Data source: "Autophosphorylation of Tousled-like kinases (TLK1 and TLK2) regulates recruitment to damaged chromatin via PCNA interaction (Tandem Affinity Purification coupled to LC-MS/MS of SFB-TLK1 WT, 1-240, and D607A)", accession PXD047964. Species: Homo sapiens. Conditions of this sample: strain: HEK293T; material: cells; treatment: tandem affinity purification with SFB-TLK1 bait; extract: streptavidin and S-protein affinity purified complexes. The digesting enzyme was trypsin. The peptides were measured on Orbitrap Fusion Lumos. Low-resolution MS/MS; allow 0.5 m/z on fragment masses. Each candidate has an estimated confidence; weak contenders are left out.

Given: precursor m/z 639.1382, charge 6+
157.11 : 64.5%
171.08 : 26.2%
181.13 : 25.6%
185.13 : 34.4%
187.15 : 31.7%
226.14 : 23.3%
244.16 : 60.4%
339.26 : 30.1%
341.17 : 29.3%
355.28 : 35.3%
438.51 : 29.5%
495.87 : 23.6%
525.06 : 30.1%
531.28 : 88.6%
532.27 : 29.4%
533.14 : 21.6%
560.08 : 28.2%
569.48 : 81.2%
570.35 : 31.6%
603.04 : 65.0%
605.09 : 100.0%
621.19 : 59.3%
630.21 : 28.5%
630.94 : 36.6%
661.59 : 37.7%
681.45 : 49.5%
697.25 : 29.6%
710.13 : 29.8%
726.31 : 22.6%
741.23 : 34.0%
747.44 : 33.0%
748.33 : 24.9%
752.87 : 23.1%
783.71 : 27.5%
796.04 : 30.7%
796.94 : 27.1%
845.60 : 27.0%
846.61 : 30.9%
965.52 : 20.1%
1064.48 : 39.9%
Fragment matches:
| m/z | ion |
|---|---|
| 244.16 | y2 +PK |
| 681.45 | y6 |
| 341.17 | y6++ |
| 495.87 | y9++ +GDH |
| 569.48 | y10++ +F |
| 605.09 | y11++ +A |
| 661.59 | y12++ +L |
| 697.25 | y13++ +A |
| 796.04 | y15++ +PT |
| 185.13 | b2 +SP |
| 438.51 | b8++ |
| 630.21 | b18+++ |
| 226.14 | y2-H2O |
| 157.11 | a2 |
| 747.44 | y14++ or b21+++ |
Peptide matches:
1. SPQNSHSHSTPSSSVRPNS(ph)PSPTALAFGDHPIVQPK picked at isotope +1 (confidence 30%)
2. SPQNSHSHSTPSSSVRPNSPS(ph)PTALAFGDHPIVQPK picked at isotope +1 (confidence 25%)
3. SPQNSHSHST(ph)PSSSVRPNSPSPTALAFGDHPIVQPK picked at isotope +1 (confidence 5%)
4. SPQNSHSHSTPSS(ph)SVRPNSPSPTALAFGDHPIVQPK picked at isotope +1 (confidence 5%)
The doubt is over which residue is modified.